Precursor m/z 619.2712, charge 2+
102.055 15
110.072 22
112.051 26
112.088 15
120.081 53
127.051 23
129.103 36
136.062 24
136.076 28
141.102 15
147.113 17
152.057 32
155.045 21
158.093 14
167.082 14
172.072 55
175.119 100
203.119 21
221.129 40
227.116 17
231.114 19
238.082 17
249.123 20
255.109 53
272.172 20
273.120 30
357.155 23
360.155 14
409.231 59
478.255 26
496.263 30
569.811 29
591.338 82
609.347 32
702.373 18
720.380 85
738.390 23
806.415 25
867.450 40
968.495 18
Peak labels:
y1 +R 175.119
y3 +PH 409.231
b2 +GN 172.072
b3 +T 273.120
y1-17 158.093
y4-98 478.255
y5-98 591.338
y6-98 720.380
y7-98 867.450
y8-98 968.495
b2-17 155.045
b3-18 255.109
int TF-28 221.129
int TF-18 231.114
int TF 249.123
immonium E 102.055
immonium H 110.072
immonium R-17 112.088
immonium F 120.081
Sequence: GNTFEIS(ph)PHR
Reliability: 0.99
Modifications: phosphorylation on S7
Elemental formula: C50H77N16O19P
Theoretical neutral mass: 1236.5289 Da
Precursor error: -0.8 ppm
Bond coverage: 4 of 9

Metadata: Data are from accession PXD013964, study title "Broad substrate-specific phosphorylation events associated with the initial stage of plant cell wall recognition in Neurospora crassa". Taxon: Neurospora crassa. The sample: strain: FGSC 2489; genotype: wild type; medium: Vogel's salts, pre-grown on 2% sucrose; treatment: cellobiose; dose: 0.5%; time: 2 minute; extract: IMAC phosphopeptide enrichment. Enzyme: trypsin. Acquisition was done on Q Exactive.